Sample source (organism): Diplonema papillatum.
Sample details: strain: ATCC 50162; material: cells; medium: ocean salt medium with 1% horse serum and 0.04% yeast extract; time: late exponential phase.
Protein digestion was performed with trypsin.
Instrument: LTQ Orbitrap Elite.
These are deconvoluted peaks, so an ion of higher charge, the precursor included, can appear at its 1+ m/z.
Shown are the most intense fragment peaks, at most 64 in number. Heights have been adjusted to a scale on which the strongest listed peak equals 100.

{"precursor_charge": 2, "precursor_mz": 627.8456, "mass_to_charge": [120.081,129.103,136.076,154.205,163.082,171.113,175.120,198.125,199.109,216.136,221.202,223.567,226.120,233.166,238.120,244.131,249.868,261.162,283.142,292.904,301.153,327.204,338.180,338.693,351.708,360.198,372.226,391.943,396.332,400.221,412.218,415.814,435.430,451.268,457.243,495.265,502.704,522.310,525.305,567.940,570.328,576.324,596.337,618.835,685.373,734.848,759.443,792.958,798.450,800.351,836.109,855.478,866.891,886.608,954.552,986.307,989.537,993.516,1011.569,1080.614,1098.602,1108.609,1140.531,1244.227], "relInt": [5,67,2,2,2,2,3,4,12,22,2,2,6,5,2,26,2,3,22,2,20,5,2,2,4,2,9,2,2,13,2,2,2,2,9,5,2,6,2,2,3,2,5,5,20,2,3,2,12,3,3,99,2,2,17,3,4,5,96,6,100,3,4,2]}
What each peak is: 175.120: y1; 338.180: y2; 451.268: y3; 522.310: y4; 685.373: y5; 798.450: y6; 855.478: y7; 954.552: y8; 1011.569: y9; 1098.602: y10; 244.131: b2; 301.153: b3; 400.221: b4; 457.243: b5; 570.328: b6; 226.120: b2-H2O; 283.142: b3-H2O; 129.103: a1; 216.136: a2; 372.226: a4; 171.113: internal-GL; 327.204: internal-GVGL; 136.076: immonium Y
Call: [+57.0215]-VSGVGLYALYR (probable, 85%); else something unlisted (unlikely, 15%)
Mods: carbamidomethylation on the N-terminus
Molecular formula: C58H91N15O16
Theoretical neutral mass: 1253.6768 Da
Error: -0.1 ppm
Cleavages seen: 10 of 10
From protein: Ribosomal protein S23a (rps23a, E2CWI8)
Neutral mass: 1253.677 Da
Order not shown by the fragments: none